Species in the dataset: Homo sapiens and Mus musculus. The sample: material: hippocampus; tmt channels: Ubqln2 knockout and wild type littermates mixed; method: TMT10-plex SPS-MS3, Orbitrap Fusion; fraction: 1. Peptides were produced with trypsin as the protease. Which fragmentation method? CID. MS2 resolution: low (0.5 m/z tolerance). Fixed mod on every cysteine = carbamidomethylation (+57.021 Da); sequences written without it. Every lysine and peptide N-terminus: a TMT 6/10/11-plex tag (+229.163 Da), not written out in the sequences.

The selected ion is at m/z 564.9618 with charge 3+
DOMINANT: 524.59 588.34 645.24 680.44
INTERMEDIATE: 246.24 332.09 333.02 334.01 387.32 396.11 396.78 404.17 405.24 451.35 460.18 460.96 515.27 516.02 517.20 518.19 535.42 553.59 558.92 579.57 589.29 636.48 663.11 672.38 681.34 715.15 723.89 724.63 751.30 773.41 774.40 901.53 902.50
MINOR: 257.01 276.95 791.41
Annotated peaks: 246.24: y2 +AR | 333.02: y3 +S | 404.17: y4 +A | 517.20: y5 +L | 773.41: y7 +QQ | 901.53: y8 +Q | 535.42: b3 +ASM[Oxidation] | 663.11: b4 +Q | 791.41: b5 +Q | 396.11: b5++ | 460.18: b6++ +Q | 524.59: b7++ +Q | 588.34: b8++ +Q | 680.44: b10++ +LA | 723.89: b11++ +S | 451.35: y8++ or b6-H2O++ | 645.24: y6 or b9++ | 558.92: p-H2O+++ | 518.19: y5 13C | 902.50: y8 13C
Best match: ASM[Oxidation]QQQQQLASAR isolated at M+1
Confidence: 90%
Also possible: SSSPGQHHSPLSSR, 5%
Formula: C65[13C]4H119N22[15N]O24S | Theoretical neutral mass: 1690.8624 Da | Backbone bonds with an ion: 9 of 12 | Observed mass: 1691.864 Da (M+1 peak) | Residues whose order the peaks leave open: A1-M3, A12-R13